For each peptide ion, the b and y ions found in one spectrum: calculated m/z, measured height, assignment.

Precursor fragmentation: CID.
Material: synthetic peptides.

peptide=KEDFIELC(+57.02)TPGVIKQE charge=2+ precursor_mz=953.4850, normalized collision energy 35
276.119,3 "y2";
373.172,12 "b3";
404.214,28 "y3";
517.298,22 "y4";
518.244,4 "b8^2";
520.240,5 "b4";
616.366,6 "y5";
617.295,2 "b10^2";
633.324,26 "b5";
673.388,8 "y6";
693.869,1 "y12^2";
695.340,3 "b12^2";
751.882,2 "b13^2";
762.367,29 "b6";
770.441,100 "y7";
815.929,4 "b14^2";
824.916,8 "y14^2";
871.488,63 "y8";
875.451,41 "b7";
879.958,96 "b15^2";
889.438,13 "y15^2";
1031.519,45 "y9";
1035.482,34 "b8";
1136.529,72 "b9";
1144.603,58 "y10";
1233.582,3 "b10";
1273.646,65 "y11";
1290.604,6 "b11";
1386.730,20 "y12";
1389.672,63 "b12";
1502.756,71 "b13";
1533.798,26 "y13";
1630.851,25 "b14";
1648.825,12 "y14";
1777.868,7 "y15"

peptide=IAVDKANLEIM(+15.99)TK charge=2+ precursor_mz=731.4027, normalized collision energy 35
248.160,4 "y2";
284.197,4 "b3";
395.196,17 "y3";
399.224,17 "b4";
508.280,35 "y4";
527.319,17 "b5";
532.294,43 "y9^2";
534.308,4 "b10^2";
589.808,48 "y10^2";
598.356,30 "b6";
607.826,35 "b11^2";
637.323,35 "y5";
639.342,100 "y11^2";
658.350,17 "b12^2";
674.861,35 "y12^2";
712.399,26 "b7";
750.407,22 "y6";
825.483,26 "b8";
864.450,52 "y7";
935.487,100 "y8";
954.525,30 "b9";
1063.582,30 "y9";
1067.609,22 "b10";
1178.609,30 "y10";
1214.645,17 "b11";
1277.677,9 "y11";
1315.693,9 "b12"

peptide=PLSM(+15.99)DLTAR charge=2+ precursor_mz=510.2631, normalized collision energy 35
175.119,3 "y1";
211.144,18 "b2";
246.156,3 "y2";
298.176,5 "b3";
347.204,9 "y3";
405.195,4 "y7^2";
445.212,4 "b4";
460.288,21 "y4";
461.737,9 "y8^2";
560.238,13 "b5";
575.315,11 "y5";
673.323,2 "b6";
722.350,9 "y6";
774.370,1 "b7";
809.382,100 "y7";
845.407,1 "b8";
922.466,12 "y8"

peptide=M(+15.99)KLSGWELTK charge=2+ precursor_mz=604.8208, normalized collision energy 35
248.160,6 "y2";
276.138,24 "b2";
361.245,9 "y3";
389.222,33 "b3";
424.702,1 "b7^2";
476.254,7 "b4";
481.244,2 "b8^2";
490.287,8 "y4";
531.303,7 "y9^2";
533.275,2 "b5";
676.366,4 "y5";
719.354,5 "b6";
733.388,20 "y6";
820.420,100 "y7";
848.397,10 "b7";
933.504,82 "y8";
961.481,9 "b8";
1061.599,4 "y9";
1062.529,11 "b9"

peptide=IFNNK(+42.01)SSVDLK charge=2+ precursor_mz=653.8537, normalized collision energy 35
260.197,35 "y2";
261.160,19 "b2";
375.203,42 "b3";
466.745,4 "b8^2";
474.292,14 "y4";
489.246,10 "b4";
524.259,55 "b9^2";
561.324,30 "y5";
580.801,3 "b10^2";
597.312,55 "y10^2";
648.356,15 "y6";
659.351,14 "b5";
746.383,7 "b6";
818.462,28 "y7";
833.415,2 "b7";
932.484,45 "b8";
1046.548,100 "y9";
1047.510,60 "b9";
1160.595,13 "b10";
1193.616,5 "y10"

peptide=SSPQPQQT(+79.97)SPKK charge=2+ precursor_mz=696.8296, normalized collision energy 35
372.261,4 "y3";
384.686,1 "y6^2";
400.183,9 "b4";
459.293,11 "y4";
497.235,7 "b5";
561.271,87 "y9^2";
609.798,100 "y10^2";
623.777,2 "b11^2";
625.294,2 "b6";
640.307,9 "y5";
653.314,4 "y11^2";
753.353,2 "b7";
768.365,2 "y6";
896.424,6 "y7";
993.477,60 "y8";
1021.399,5 "b9";
1121.535,2 "y9";
1246.546,2 "b11"

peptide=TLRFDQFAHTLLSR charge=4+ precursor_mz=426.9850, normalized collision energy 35
188.121,2 "y3^2";
215.139,6 "b2";
262.151,1 "y2";
295.187,1 "y5^2";
315.515,2 "y8^3";
317.171,7 "b5^2";
358.201,3 "y9^3";
363.716,7 "y6^2";
371.240,2 "b3";
372.858,12 "b9^3";
375.235,7 "y3";
381.201,10 "b6^2";
399.235,15 "y7^2";
406.540,3 "b10^3";
445.567,1 "y11^3";
454.735,2 "b7^2";
472.769,38 "y8^2";
481.930,1 "b12^3";
488.319,3 "y4";
497.600,100 "y12^3";
518.309,2 "b4";
535.295,35 "y13^3";
536.799,6 "y9^2";
558.783,4 "b9^2";
589.367,3 "y5";
594.312,2 "y10^2";
609.307,1 "b10^2";
633.336,3 "b5";
665.849,1 "b11^2";
667.846,1 "y11^2";
761.394,2 "b6"

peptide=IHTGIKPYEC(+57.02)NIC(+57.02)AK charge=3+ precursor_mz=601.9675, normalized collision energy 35
251.150,23 "b2";
352.198,3 "b3";
378.181,2 "y3";
491.265,1 "y4";
522.303,2 "b5";
577.752,4 "y9^2";
641.800,6 "y10^2";
726.852,32 "y12^2";
765.338,4 "y6";
777.376,100 "y13^2";
829.395,3 "b14^2";
894.381,2 "y7";
1154.497,8 "y9"

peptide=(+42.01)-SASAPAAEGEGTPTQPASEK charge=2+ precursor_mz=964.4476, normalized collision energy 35
359.156,5 "b4";
363.187,9 "y3";
527.246,5 "b6";
531.277,86 "y5";
598.283,14 "b7";
659.336,7 "y6";
665.810,2 "y13^2";
727.326,14 "b8";
760.384,3 "y7";
784.347,7 "b9";
785.373,64 "y16^2";
820.892,6 "y17^2";
857.436,100 "y8";
864.408,7 "y18^2";
899.926,5 "y19^2";
913.390,16 "b10";
970.411,4 "b11";
1015.505,33 "y10";
1071.459,76 "b12";
1144.548,4 "y11";
1201.570,22 "y12";
1269.559,4 "b14";
1330.612,8 "y13";
1397.618,20 "b15";
1401.649,5 "y14";
1565.708,3 "b17";
1569.739,11 "y16"

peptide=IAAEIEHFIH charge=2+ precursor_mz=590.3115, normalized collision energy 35
185.128,6 "b2";
256.166,11 "b3";
269.161,17 "y2";
385.208,28 "b4";
398.211,11 "y6^2";
416.229,15 "y3";
462.732,6 "y7^2";
498.292,100 "b5";
512.777,13 "b9^2";
533.769,79 "y9^2";
553.288,47 "y4";
627.335,4 "b6";
682.331,53 "y5";
764.394,17 "b7";
795.415,34 "y6";
911.462,28 "b8";
924.457,13 "y7";
995.495,36 "y8";
1024.546,60 "b9";
1066.532,9 "y9"

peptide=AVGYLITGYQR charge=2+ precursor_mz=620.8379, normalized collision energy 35
175.119,1 "y1";
228.134,7 "b3";
303.178,15 "y2";
391.198,19 "b4";
425.743,1 "y7^2";
466.241,19 "y3";
504.282,65 "b5";
507.274,5 "y8^2";
523.262,97 "y4";
535.785,25 "y9^2";
585.319,3 "y10^2";
624.310,3 "y5";
718.413,44 "b7";
737.394,100 "y6";
775.435,12 "b8";
850.478,82 "y7";
938.498,10 "b9";
1013.541,7 "y8";
1066.557,10 "b10";
1070.563,35 "y9"

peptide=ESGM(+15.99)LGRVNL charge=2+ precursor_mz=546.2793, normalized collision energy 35
217.082,2 "b2";
246.145,33 "y2";
345.213,22 "y3";
374.176,1 "b7^2";
409.731,7 "y7^2";
421.139,8 "b4";
423.711,3 "b8^2";
438.242,15 "y8^2";
480.732,57 "b9^2";
481.758,30 "y9^2";
501.314,18 "y4";
534.223,18 "b5";
558.336,100 "y5";
591.244,2 "b6";
671.420,40 "y6";
747.345,18 "b7";
818.455,2 "y7";
846.414,31 "b8";
875.477,8 "y8";
960.457,3 "b9"